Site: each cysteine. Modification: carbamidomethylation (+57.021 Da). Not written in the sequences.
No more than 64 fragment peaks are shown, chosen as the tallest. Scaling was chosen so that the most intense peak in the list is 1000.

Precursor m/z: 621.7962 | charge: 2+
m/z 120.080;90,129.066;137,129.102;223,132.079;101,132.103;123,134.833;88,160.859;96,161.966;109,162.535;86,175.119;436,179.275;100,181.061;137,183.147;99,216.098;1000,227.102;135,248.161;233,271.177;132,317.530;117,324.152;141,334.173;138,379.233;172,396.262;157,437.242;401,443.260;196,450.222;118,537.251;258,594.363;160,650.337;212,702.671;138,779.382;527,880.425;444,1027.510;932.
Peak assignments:
- 248.161: y2 +TK
- 450.222: y4 +SD
- 537.251: y5 +S
- 650.337: y6 +L
- 779.382: y7 +E
- 880.425: y8 +T
- 1027.510: y9 +F
- 216.098: b2 +TN
- 129.102: y1-H2O
- 120.080: immonium F
Candidates, best first:
#1 TNFTELSSDTK | 99%
Mods: none
Chemical formula: C52H83N13O22
Matched intensity: 54%
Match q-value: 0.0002
Neutral mass: 1241.578 Da

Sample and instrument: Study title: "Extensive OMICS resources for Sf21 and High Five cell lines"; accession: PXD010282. Species in the dataset: Spodoptera frugiperda and Trichoplusia ni. Sample conditions: strain: High Five; material: cells; extract: tryptic peptides, high pH reversed-phase prefractionated; method: MaxQuant Andromeda peak list, HCD FTMS. Digested with trypsin. Processing: isotope clusters collapsed and converted to charge 1; other peaks left as measured.